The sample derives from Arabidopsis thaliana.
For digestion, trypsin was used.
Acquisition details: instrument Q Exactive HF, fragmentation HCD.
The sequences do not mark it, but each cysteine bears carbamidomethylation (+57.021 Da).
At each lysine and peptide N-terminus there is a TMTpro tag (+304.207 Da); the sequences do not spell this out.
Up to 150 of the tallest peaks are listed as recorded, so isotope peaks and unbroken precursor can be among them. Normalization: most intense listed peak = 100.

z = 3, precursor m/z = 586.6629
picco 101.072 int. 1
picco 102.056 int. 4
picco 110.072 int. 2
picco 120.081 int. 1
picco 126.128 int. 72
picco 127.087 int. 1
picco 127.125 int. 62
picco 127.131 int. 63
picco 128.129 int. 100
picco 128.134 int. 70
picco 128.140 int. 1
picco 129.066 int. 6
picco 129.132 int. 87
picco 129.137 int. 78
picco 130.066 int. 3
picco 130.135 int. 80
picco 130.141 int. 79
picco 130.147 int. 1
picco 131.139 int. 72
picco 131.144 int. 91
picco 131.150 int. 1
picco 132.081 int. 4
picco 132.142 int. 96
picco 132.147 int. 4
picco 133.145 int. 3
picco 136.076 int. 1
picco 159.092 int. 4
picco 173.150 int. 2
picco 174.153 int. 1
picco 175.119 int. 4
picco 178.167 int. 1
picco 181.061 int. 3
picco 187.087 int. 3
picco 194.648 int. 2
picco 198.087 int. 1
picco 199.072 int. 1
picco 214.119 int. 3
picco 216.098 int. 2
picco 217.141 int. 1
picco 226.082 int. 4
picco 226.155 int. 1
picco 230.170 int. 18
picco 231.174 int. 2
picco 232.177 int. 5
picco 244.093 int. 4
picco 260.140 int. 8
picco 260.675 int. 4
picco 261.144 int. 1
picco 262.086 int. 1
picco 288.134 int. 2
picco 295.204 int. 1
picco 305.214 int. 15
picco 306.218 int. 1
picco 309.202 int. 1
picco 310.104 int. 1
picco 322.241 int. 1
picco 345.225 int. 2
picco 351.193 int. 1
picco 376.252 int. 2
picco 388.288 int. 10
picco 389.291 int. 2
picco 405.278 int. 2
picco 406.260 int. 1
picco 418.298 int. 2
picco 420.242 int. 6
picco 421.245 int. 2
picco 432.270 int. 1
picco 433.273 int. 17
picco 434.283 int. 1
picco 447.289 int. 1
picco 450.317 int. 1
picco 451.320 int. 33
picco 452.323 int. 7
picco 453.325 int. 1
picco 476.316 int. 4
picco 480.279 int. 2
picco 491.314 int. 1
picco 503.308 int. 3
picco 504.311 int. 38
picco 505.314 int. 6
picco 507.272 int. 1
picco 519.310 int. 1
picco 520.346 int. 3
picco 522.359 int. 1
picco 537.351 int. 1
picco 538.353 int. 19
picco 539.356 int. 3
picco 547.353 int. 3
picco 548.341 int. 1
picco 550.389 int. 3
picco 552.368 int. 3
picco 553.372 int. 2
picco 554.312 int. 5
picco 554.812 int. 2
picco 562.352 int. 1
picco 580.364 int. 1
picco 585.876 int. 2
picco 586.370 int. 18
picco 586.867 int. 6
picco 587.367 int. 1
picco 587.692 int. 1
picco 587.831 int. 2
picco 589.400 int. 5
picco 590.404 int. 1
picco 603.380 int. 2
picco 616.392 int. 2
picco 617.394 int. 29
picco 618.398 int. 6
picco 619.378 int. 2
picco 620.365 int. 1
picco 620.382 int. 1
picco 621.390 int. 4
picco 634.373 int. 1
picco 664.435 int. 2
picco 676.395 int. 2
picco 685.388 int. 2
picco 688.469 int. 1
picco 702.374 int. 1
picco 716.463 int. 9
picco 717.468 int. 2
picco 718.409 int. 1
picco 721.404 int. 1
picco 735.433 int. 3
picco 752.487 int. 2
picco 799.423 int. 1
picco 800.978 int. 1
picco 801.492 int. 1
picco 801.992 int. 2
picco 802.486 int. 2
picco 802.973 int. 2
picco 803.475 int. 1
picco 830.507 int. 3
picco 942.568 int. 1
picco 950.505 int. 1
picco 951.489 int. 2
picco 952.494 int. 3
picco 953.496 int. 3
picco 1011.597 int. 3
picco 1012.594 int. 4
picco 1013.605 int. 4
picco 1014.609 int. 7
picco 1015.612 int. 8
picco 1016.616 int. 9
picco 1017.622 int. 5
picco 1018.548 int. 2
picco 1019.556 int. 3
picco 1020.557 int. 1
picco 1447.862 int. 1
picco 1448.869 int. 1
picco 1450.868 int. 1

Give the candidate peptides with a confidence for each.
1. QAIVNENM[Oxidation]SK | 99%

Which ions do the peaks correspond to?
451.320 y1, 538.353 y2, 685.388 y3, 433.273 b1, 504.311 b2, 617.394 b3, 716.463 b4, 830.507 b5, 520.346 y2-H2O, 260.675 y2-H2O^2+, 621.390 y3-CH4SO, 735.433 y4-CH4SO, 405.278 a1, 476.316 a2, 589.400 a3, 688.469 a4, 214.119 internal VN, 216.098 internal NE-CO, 226.082 internal NE-H2O, 244.093 internal NE, 262.086 internal NM[Oxidation], 101.072 immonium Q, 102.056 immonium E, 305.214 cleaved tag, 126.128 reporter, 127.125 reporter, 127.131 reporter, 128.129 reporter, 128.134 reporter, 128.140 reporter, 129.132 reporter, 129.137 reporter, 130.135 reporter, 130.141 reporter, 130.147 reporter, 131.139 reporter, 131.144 reporter, 131.150 reporter, 132.142 reporter, 132.147 reporter, 133.145 reporter, 306.218 cleaved tag 13C, 452.323 y1 13C, 453.325 y1 13C2, 505.314 b2 13C, 539.356 y2 13C, 590.404 a3 13C, 618.398 b3 13C, 717.468 b4 13C

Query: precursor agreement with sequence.
The theoretical value, m/z 586.6619, yields a relative error of +1.7 ppm.

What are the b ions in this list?
b1, b2, b3, b4 and b5.